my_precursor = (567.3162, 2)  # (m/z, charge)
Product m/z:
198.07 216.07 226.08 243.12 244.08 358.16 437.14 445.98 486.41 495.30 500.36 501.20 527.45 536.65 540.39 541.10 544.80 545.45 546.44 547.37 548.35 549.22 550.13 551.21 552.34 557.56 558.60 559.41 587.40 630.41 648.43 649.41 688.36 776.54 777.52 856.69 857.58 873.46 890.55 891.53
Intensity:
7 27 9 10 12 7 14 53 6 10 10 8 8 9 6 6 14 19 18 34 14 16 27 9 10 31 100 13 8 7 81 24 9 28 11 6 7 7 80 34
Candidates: {"(cam)-SVNKTTGLTR": "80%"}
Neutral mass: 1132.618 Da
Ions assigned:
* 216.07 = a2
* 226.08 = b2-H2O
* 244.08 = b2
* 358.16 = b3
* 445.98 = y8 2+
* 495.30 = y9 2+
* 547.37 = y5
* 548.35 = y5 13C
* 558.60 = p-H2O 2+
* 587.40 = b5
* 630.41 = y6-H2O
* 648.43 = y6
* 649.41 = y6 13C
* 688.36 = b6
* 776.54 = y7
* 777.52 = y7 13C
* 873.46 = y8-NH3
* 890.55 = y8
* 891.53 = y8 13C

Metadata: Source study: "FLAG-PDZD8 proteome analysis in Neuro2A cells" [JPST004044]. Sample source (organism): Mus musculus. Sample details: strain: Neuro2A; material: cells; extract: FLAG immunoprecipitate. Digest: trypsin. The mass spectrometer used for acquisition was LTQ Orbitrap. Fragment masses are of low resolution, good to about 0.5 m/z.